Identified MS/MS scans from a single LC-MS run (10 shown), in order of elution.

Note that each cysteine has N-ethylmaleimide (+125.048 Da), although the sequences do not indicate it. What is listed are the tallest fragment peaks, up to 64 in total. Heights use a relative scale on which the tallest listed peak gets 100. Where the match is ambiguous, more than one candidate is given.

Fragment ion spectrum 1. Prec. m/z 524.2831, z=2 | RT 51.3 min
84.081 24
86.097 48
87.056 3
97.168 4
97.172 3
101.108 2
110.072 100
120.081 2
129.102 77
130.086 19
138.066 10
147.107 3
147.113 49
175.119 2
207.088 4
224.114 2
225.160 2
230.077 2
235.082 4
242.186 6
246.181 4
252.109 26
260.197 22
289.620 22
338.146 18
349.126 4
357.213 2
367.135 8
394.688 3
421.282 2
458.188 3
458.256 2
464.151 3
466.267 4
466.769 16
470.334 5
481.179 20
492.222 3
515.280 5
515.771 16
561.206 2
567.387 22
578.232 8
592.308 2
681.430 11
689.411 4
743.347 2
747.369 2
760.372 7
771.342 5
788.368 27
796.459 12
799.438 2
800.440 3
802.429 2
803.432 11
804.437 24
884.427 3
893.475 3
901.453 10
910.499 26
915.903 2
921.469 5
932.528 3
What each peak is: 147.11 y(1) | 260.20 y(2) | 470.33 y(4) | 567.39 y(5) | 681.43 y(6) | 796.46 y(7) | 910.50 y(8) | 252.11 b(2) | 367.14 b(3) | 481.18 b(4) | 578.23 b(5) | 289.62 b(5)^2+ | 338.15 b(6)^2+ | 788.37 b(7) | 394.69 b(7)^2+ | 901.45 b(8) | 129.10 y(1)-H2O | 130.09 y(1)-NH3 | 242.19 y(2)-H2O | 893.48 y(8)-NH3 | 235.08 b(2)-NH3 | 349.13 b(3)-H2O | 464.15 b(4)-NH3 | 561.21 b(5)-NH3 | 771.34 b(7)-NH3 | 884.43 b(8)-NH3 | 224.11 a(2) | 760.37 a(7) | 515.28 prec-H2O^2+ | 515.77 prec-NH3^2+ | 230.08 int(ND) | 421.28 int(PPLL) | 84.08 immonium K-NH3 | 86.10 immonium L/I | 87.06 immonium N | 101.11 immonium K | 110.07 immonium H
Likeliest peptide: HNDNPPLLK (99%)
Mass error: +0.7 ppm
Explained intensity: 83%
Observed mass: 1046.552 Da

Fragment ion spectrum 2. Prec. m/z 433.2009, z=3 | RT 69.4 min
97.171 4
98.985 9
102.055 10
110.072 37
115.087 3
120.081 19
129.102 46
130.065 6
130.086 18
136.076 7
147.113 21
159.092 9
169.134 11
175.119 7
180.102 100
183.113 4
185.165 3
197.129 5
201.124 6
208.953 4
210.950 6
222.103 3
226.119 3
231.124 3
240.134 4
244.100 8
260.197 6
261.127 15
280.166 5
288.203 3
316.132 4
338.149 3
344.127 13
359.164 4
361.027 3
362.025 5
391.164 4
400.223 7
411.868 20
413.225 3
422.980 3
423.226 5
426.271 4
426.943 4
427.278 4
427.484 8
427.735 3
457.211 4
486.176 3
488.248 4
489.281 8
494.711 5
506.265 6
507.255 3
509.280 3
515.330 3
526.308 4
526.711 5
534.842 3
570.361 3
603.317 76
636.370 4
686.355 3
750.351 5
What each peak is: 147.11 y(1) | 489.28 y(4) | 507.26 y(8)^2+ | 486.18 b(4) | 526.71 b(8)^2+ | 129.10 y(1)-H2O | 130.09 y(1)-NH3 | 411.87 prec-CH4SO^3+ | 110.07 immonium H | 159.09 immonium W
Likeliest peptide: HM(+15.99)SNWHWGVK (99%)
Mass error: -1.0 ppm
Explained intensity: 27%
Observed mass: 1296.581 Da

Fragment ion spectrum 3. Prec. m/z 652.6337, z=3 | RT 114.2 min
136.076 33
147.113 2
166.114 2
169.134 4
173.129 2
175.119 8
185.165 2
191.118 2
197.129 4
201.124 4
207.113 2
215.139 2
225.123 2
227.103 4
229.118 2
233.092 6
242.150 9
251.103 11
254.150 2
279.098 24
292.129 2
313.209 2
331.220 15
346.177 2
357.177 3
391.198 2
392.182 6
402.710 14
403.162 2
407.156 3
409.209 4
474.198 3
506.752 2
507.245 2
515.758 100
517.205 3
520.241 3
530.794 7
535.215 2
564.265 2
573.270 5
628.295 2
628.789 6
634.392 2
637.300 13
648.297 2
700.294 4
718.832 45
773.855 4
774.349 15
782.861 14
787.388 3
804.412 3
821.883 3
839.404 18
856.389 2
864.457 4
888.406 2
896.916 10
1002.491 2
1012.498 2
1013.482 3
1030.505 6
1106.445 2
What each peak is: 175.12 y(1) | 331.22 y(2) | 166.11 y(2)^2+ | 804.41 y(6) | 402.71 y(6)^2+ | 1030.51 y(8) | 515.76 y(8)^2+ | 573.27 y(9)^2+ | 637.30 y(10)^2+ | 718.83 y(11)^2+ | 782.86 y(12)^2+ | 839.40 y(13)^2+ | 896.92 y(14)^2+ | 279.10 b(2) | 392.18 b(3) | 520.24 b(4) | 313.21 y(2)-H2O | 787.39 y(6)-NH3 | 1012.50 y(8)-H2O | 1013.48 y(8)-NH3 | 506.75 y(8)-H2O^2+ | 507.25 y(8)-NH3^2+ | 564.27 y(9)-H2O^2+ | 628.30 y(10)-H2O^2+ | 628.79 y(10)-NH3^2+ | 773.86 y(12)-H2O^2+ | 774.35 y(12)-NH3^2+ | 888.41 y(14)-NH3^2+ | 251.10 a(2) | 201.12 int(DL-CO) | 227.10 int(PE) | 229.12 int(DL) | 242.15 int(LQ) | 292.13 int(QY) | 357.18 int(DLQ) | 407.16 int(YQD) | 474.20 int(PNFD) | 535.22 int(QYQD) | 700.29 int(PEPNFD) | 136.08 immonium Y
Likeliest peptide: YDLQYQDPEPNFDRR (99%)
Mass error: -0.9 ppm
Explained intensity: 86%
Observed mass: 1954.879 Da

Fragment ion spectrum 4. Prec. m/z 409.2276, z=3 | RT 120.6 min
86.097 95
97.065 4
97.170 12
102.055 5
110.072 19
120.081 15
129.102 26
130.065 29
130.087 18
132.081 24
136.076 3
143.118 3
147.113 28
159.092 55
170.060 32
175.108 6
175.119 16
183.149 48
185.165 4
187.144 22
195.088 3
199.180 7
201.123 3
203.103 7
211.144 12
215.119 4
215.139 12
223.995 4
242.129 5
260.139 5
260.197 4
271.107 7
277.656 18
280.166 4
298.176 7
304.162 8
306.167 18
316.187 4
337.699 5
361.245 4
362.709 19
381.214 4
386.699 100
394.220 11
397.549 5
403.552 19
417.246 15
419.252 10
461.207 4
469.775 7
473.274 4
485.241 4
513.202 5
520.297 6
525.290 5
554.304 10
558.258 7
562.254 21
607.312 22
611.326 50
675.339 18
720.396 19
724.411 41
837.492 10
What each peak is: 175.12 y(1) | 304.16 y(2) | 417.25 y(3) | 554.30 y(4) | 277.66 y(4)^2+ | 611.33 y(5) | 306.17 y(5)^2+ | 724.41 y(6) | 362.71 y(6)^2+ | 837.49 y(7) | 419.25 y(7)^2+ | 469.78 y(8)^2+ | 520.30 y(9)^2+ | 260.14 a(2) | 403.55 prec-NH3^3+ | 175.11 int(TT-CO) | 187.14 int(TI-CO) | 195.09 int(GH) | 203.10 int(TT) | 215.14 int(TI) | 298.18 int(TTI-H2O) | 316.19 int(TTI) | 86.10 immonium L/I | 102.06 immonium E | 110.07 immonium H | 159.09 immonium W
Likeliest peptide: WTTIIGHLER (99%)
Mass error: -0.4 ppm
Explained intensity: 47%
Observed mass: 1224.661 Da

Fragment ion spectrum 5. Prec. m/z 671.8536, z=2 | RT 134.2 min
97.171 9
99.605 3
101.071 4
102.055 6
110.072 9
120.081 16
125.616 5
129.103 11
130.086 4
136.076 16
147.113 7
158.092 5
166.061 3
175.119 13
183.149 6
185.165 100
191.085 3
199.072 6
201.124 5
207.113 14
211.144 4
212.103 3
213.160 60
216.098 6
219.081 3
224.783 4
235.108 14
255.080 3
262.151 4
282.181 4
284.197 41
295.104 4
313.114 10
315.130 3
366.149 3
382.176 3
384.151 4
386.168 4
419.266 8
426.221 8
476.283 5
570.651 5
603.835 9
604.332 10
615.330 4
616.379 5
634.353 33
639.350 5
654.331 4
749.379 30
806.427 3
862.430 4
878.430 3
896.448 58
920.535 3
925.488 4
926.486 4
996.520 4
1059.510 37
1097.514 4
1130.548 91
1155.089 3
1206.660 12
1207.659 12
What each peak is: 175.12 y(1) | 262.15 y(2) | 476.28 y(4) | 634.35 y(6) | 749.38 y(7) | 896.45 y(8) | 1059.51 y(9) | 1130.55 y(10) | 213.16 b(2) | 284.20 b(3) | 158.09 y(1)-NH3 | 878.43 y(8)-H2O | 185.17 a(2) | 201.12 int(LS) | 207.11 int(AY-CO) | 235.11 int(AY) | 382.18 int(AYF) | 120.08 immonium F | 136.08 immonium Y
Likeliest peptide: VIAYFDGTTLSR (99%)
Mass error: -0.2 ppm
Explained intensity: 69%
Observed mass: 1341.693 Da

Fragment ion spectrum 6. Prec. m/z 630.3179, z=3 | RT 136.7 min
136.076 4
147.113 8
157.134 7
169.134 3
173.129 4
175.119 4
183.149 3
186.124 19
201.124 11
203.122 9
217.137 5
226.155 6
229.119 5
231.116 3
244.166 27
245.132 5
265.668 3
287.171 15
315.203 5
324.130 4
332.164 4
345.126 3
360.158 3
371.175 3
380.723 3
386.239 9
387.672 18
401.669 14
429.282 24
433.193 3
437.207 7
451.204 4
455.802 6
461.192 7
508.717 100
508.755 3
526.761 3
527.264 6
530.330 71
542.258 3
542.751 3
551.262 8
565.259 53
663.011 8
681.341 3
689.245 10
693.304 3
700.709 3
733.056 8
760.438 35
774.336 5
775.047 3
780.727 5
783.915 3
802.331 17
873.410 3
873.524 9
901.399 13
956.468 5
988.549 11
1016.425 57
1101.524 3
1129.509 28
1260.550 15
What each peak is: 147.11 y(1) | 244.17 y(2) | 429.28 y(4) | 530.33 y(5) | 265.67 y(5)^2+ | 315.20 y(6)^2+ | 760.44 y(7) | 380.72 y(7)^2+ | 873.52 y(8) | 988.55 y(9) | 324.13 b(3) | 461.19 b(4) | 689.25 b(5) | 345.13 b(5)^2+ | 802.33 b(6) | 401.67 b(6)^2+ | 901.40 b(7) | 451.20 b(7)^2+ | 1016.43 b(8) | 508.72 b(8)^2+ | 1129.51 b(9) | 565.26 b(9)^2+ | 1260.55 b(10) | 226.16 y(2)-H2O | 433.19 a(4) | 774.34 a(6) | 873.41 a(7) | 173.13 int(VT-CO) | 186.12 int(GK) | 201.12 int(VT) | 203.12 int(MV-CO) | 217.14 int(LM-CO) | 229.12 int(DL) | 231.12 int(MV) | 245.13 int(LM) | 287.17 int(TGK) | 332.16 int(MVT) | 360.16 int(DLM) | 386.24 int(VTGK)
Likeliest peptide: DAHHCLVDLMVTGKPK (99%)
Mass error: -0.9 ppm
Explained intensity: 84%
Observed mass: 1887.932 Da

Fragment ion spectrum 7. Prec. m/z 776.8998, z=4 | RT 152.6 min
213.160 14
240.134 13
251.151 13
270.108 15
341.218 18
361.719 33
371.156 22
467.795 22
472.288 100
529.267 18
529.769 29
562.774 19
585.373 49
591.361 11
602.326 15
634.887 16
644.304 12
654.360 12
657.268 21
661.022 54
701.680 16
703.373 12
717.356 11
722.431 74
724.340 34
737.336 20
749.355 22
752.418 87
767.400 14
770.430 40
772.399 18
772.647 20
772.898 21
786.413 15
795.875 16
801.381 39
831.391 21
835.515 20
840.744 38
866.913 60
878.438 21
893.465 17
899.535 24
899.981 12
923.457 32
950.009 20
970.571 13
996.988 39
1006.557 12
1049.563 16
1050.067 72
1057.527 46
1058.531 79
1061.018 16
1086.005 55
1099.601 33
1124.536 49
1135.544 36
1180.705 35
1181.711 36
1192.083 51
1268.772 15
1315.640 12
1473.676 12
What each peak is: 472.29 y(4) | 585.37 y(5) | 722.43 y(6) | 361.72 y(6)^2+ | 835.52 y(7) | 467.80 y(8)^2+ | 654.36 y(12)^2+ | 752.42 y(14)^2+ | 661.02 y(18)^3+ | 749.36 b(6) | 1124.54 b(9) | 562.77 b(9)^2+ | 644.30 b(10)^2+ | 1473.68 b(12) | 737.34 b(12)^2+ | 801.38 b(13)^2+ | 1086.01 b(19)^2+ | 724.34 b(19)^3+ | 1135.54 b(20)^2+ | 1192.08 b(21)^2+ | 840.74 b(22)^3+ | 878.44 b(23)^3+ | 772.40 prec-H2O^4+ | 772.65 prec-NH3^4+ | 213.16 int(VL) | 251.15 int(LH) | 772.90 prec-NH3^4+ isotope
Likeliest peptide: GYRKEDFLDYGEKPVNSGDVLHLPTVR (90%)
Mass error: -0.8 ppm
Explained intensity: 51%
Observed mass: 3103.570 Da

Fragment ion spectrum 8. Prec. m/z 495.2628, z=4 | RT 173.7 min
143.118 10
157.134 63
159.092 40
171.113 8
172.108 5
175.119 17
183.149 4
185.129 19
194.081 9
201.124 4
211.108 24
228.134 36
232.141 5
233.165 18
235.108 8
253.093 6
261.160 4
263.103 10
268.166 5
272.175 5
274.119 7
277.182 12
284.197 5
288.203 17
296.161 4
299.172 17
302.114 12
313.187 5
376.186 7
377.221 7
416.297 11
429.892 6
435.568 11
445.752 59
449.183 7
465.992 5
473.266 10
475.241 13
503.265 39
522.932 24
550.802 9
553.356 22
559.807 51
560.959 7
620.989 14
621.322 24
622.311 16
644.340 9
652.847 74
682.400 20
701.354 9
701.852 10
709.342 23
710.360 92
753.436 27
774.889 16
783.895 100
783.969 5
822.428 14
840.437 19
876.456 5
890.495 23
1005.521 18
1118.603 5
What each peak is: 175.12 y(1) | 288.20 y(2) | 416.30 y(3) | 553.36 y(4) | 277.18 y(4)^2+ | 682.40 y(5) | 753.44 y(6) | 377.22 y(6)^2+ | 890.50 y(7) | 445.75 y(7)^2+ | 1005.52 y(8) | 503.27 y(8)^2+ | 1118.60 y(9) | 559.81 y(9)^2+ | 652.85 y(10)^2+ | 435.57 y(10)^3+ | 710.36 y(11)^2+ | 783.90 y(12)^2+ | 522.93 y(12)^3+ | 840.44 y(13)^2+ | 228.13 b(2) | 299.17 b(3) | 550.80 y(9)-H2O^2+ | 644.34 y(10)-NH3^2+ | 701.35 y(11)-H2O^2+ | 701.85 y(11)-NH3^2+ | 774.89 y(12)-H2O^2+ | 211.11 b(2)-NH3 | 157.13 int(AL-CO) | 185.13 int(AL) | 233.17 int(LF-CO) | 235.11 int(FD-CO) | 253.09 int(DH) | 261.16 int(LF) | 263.10 int(FD) | 274.12 int(DW-CO) | 302.11 int(DW) | 313.19 int(QAL) | 376.19 int(LFD) | 449.18 int(FDW) | 159.09 immonium W
Likeliest peptide: VQALFDWLDHAEHKLR (99%)
Mass error: +0.0 ppm
Explained intensity: 83%
Observed mass: 1977.022 Da

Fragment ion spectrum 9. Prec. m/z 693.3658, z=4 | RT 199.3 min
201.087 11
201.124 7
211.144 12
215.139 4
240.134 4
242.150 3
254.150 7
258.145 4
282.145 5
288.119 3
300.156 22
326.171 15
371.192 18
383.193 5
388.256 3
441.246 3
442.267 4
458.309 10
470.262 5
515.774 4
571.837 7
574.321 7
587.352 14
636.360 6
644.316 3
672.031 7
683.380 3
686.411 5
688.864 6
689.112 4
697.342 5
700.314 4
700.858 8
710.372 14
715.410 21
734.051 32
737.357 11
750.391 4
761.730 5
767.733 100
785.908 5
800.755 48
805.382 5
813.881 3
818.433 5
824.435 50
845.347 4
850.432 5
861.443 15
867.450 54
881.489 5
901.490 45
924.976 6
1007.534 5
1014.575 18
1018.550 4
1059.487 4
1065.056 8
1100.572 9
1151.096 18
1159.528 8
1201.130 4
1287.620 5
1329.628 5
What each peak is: 458.31 y(4) | 587.35 y(5) | 715.41 y(6) | 901.49 y(7) | 1014.58 y(8) | 571.84 y(9)^2+ | 636.36 y(10)^2+ | 1007.53 y(16)^2+ | 672.03 y(16)^3+ | 1065.06 y(17)^2+ | 710.37 y(17)^3+ | 1100.57 y(18)^2+ | 734.05 y(18)^3+ | 1151.10 y(19)^2+ | 767.73 y(19)^3+ | 800.76 y(20)^3+ | 824.44 y(21)^3+ | 867.45 y(22)^3+ | 300.16 b(3) | 371.19 b(4) | 470.26 b(5) | 282.15 b(3)-H2O | 442.27 a(5) | 688.86 prec-H2O^4+ | 689.11 prec-NH3^4+ | 201.09 int(EA) | 201.12 int(VT) | 240.13 int(EK-H2O) | 242.15 int(LQ) | 258.15 int(EK) | 288.12 int(TAD)
Likeliest peptide: GIEAVTADLQRESEEKLWQEGILR (99%)
Mass error: +1.6 ppm
Explained intensity: 75%
Observed mass: 2769.434 Da

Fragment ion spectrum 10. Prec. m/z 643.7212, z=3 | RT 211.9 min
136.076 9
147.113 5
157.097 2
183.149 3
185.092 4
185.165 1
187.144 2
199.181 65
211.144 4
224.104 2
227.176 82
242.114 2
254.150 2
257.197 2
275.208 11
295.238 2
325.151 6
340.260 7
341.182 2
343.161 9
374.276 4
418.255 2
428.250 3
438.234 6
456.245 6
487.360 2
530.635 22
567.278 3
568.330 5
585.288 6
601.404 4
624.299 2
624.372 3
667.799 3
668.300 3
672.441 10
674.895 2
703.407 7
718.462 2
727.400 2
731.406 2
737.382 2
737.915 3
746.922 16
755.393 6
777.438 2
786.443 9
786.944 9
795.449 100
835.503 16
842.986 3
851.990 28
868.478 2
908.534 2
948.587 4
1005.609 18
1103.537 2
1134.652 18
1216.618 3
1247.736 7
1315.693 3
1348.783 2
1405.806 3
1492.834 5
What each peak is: 147.11 y(1) | 275.21 y(2) | 374.28 y(3) | 487.36 y(4) | 601.40 y(5) | 672.44 y(6) | 835.50 y(7) | 418.26 y(7)^2+ | 948.59 y(8) | 1005.61 y(9) | 1134.65 y(10) | 1247.74 y(11) | 624.37 y(11)^2+ | 1348.78 y(12) | 674.90 y(12)^2+ | 1405.81 y(13) | 703.41 y(13)^2+ | 1492.83 y(14) | 746.92 y(14)^2+ | 795.45 y(15)^2+ | 530.64 y(15)^3+ | 851.99 y(16)^2+ | 568.33 y(16)^3+ | 908.53 y(17)^2+ | 227.18 b(2) | 340.26 b(3) | 257.20 y(2)-H2O | 737.92 y(14)-H2O^2+ | 786.44 y(15)-H2O^2+ | 842.99 y(16)-H2O^2+ | 199.18 a(2) | 157.10 int(PS-CO) | 183.15 int(LP-CO) | 185.09 int(PS) | 211.14 int(LP) | 224.10 int(PSG-H2O) | 242.11 int(PSG) | 343.16 int(PSGT) | 456.25 int(PSGTI) | 585.29 int(PSGTIE) | 136.08 immonium Y | 786.94 y(15)-H2O^2+ isotope
Likeliest peptide: LLLPSGTIEGLYANLVKK (99%)
Mass error: +3.7 ppm
Explained intensity: 90%
Observed mass: 1928.142 Da

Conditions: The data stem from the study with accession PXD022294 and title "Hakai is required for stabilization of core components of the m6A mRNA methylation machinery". Source species: Drosophila melanogaster. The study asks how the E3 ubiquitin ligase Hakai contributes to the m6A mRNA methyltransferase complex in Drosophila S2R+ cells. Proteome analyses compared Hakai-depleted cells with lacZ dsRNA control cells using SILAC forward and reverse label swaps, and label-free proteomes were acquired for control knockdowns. The sample: strain: S2R+; material: cells; genotype: control knockdown (lacZ dsRNA). The digestion used trypsin. These are HCD spectra acquired on Q Exactive Plus.